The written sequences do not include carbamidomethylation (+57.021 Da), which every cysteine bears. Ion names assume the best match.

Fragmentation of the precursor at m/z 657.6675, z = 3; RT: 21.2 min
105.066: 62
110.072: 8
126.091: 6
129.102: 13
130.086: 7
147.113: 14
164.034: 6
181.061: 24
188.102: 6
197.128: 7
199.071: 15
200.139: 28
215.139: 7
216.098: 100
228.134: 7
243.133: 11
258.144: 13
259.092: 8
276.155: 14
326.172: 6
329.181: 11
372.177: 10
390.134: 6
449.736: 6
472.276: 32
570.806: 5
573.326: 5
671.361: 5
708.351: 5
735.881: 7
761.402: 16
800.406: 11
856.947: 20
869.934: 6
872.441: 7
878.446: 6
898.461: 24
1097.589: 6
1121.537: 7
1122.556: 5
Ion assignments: no assignments
Potential peptides: no confident match

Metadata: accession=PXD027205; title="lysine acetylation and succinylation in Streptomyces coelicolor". The sample under study is from Streptomyces coelicolor. Mycelium from TSB with 50 mM glucose was lysed in urea buffer with deacetylase inhibitors, TCA-precipitated and trypsin-digested. Acetyl- or succinyl-lysine peptides were enriched with antibody beads and run by nanoLC-MS/MS, data-dependent top 20, on a Q Exactive Orbitrap. The sample: strain: M145; material: mycelium cells; medium: TSB with 50 mM glucose; time: log phase, 2 days. The digestion used trypsin. Instrument and fragmentation method: Q Exactive HF-X, HCD.